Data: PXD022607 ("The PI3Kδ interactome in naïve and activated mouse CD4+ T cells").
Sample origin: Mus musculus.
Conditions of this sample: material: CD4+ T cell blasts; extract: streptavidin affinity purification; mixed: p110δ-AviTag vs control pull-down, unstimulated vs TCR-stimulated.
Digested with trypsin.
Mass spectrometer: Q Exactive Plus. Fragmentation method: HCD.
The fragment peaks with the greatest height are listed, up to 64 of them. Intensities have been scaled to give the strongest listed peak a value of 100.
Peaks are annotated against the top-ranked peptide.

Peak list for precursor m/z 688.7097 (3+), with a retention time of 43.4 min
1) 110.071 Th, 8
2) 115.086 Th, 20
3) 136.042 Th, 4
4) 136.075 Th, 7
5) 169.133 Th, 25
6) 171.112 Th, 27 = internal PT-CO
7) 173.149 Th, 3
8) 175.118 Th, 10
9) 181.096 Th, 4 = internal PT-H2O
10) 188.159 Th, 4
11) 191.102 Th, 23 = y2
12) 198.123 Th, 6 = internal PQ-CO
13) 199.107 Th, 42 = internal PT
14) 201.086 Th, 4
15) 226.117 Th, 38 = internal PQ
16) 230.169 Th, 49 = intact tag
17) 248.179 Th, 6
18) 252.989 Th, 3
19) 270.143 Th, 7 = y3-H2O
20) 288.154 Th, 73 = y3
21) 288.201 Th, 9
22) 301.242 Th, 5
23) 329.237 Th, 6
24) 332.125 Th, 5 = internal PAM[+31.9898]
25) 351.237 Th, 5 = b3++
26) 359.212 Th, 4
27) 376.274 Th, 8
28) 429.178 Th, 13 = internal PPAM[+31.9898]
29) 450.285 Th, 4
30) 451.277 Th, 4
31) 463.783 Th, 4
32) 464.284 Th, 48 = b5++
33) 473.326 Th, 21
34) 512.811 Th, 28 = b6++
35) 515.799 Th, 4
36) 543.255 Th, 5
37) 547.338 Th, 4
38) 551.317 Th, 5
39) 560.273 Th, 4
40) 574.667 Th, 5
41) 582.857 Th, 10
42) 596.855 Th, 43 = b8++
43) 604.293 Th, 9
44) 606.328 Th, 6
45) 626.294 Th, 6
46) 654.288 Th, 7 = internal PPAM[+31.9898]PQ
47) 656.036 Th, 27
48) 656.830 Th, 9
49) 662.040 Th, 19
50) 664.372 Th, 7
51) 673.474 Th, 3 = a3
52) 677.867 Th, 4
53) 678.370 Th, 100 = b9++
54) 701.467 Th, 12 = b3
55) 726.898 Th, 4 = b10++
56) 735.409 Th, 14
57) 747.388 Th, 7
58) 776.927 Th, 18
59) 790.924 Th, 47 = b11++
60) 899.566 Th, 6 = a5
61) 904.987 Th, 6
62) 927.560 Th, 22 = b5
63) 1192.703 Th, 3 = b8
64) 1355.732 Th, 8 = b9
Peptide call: [+229.1629]-GGK[+229.1629]PEPPAM[+31.9898]PQPVPTA (prob. 90%)
Mods: a TMT 6/10/11-plex tag on the N-terminus, a TMT 6/10/11-plex tag on K3 and dioxidation on M9 | Formula: C86[13C]8H152N20[15N]2O27S | Calculated monoisotopic mass: 2063.1127 Da | Cleavages seen: 9 of 15 | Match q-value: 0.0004 | From protein: Small ribosomal subunit protein uS3 (Rps3, P62908) | Protein positions: 228-243 | Residues whose order the peaks leave open: G1-K3, P4-E5, P7-A8, P12-V13, T15-A16